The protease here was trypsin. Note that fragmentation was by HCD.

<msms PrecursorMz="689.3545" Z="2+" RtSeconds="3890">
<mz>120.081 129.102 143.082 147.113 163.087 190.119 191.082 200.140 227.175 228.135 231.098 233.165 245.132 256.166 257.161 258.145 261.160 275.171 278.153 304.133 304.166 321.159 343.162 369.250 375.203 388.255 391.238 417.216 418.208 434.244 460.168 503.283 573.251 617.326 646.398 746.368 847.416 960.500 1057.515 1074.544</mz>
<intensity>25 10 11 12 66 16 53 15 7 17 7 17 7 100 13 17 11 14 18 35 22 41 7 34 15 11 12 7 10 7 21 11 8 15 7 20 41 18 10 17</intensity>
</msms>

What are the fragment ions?
y1 +K at 147.113, y2 +Q at 275.171, y3 +I at 388.255, y4 +D at 503.283, y5 +N at 617.326, y6 +E at 746.368, y7 +T at 847.416, y8 +L at 960.500, y9 +N at 1074.544, b1 +(carb)-F at 191.082, b2 +L at 304.166, b3 +N at 418.208, y1-18 at 129.102, y2-18 at 257.161, y2-17 at 258.145, y9-17 at 1057.515, a1 at 163.087, int. LN-28 at 200.140, int. LN at 228.135, int. TE at 231.098, int. NDI at 343.162, int. TEND at 460.168, imm F at 120.081

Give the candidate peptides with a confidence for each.
(carb)-FLNLTENDIQK
How sure: 99%

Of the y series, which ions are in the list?
y1, y2, y3, y4, y5, y6, y7, y8 and y9.